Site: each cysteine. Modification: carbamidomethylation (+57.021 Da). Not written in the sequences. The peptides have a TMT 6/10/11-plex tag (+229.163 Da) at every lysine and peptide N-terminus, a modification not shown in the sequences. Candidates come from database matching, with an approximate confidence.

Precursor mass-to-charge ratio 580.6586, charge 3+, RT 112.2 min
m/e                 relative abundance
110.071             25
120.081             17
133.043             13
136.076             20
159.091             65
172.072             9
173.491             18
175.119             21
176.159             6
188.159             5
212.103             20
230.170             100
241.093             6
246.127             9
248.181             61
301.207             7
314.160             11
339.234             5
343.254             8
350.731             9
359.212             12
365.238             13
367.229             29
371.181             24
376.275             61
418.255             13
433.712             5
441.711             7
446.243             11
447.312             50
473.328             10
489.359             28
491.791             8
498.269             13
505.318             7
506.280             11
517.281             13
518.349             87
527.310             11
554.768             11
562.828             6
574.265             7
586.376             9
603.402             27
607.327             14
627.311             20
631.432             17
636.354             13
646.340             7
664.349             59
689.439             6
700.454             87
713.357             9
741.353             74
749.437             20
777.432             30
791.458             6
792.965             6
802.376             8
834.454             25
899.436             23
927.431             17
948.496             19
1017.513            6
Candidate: HMENWIPNLK, secure, 99%
Modified residues: only the fixed ones
Formula: C74[13C]8H128N18[15N]2O19S
Share of listed intensity explained: 46%
Observed mass: 1738.954 Da
Stretches of unproven order: none
Ion assignments:
- 110.071: imm(H)
- 159.091: imm(W)
- 230.170: tag ion
- 314.160: b3^2
- 339.234: a1
- 350.731: y4^2
- 367.229: b1
- 371.181: b4^2
- 376.275: y1
- 489.359: y2
- 498.269: b2
- 586.376: y3-NH3
- 603.402: y3
- 627.311: b3
- 700.454: y4
- 713.357: a4
- 741.353: b4
- 899.436: a5
- 927.431: b5

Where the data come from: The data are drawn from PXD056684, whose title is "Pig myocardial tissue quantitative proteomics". Sampled organism(s): Sus scrofa domesticus. Recorded for this sample: strain: Large White; material: myocardial tissue. The peptides come from proteins digested with trypsin. Measured on Orbitrap Fusion (HCD).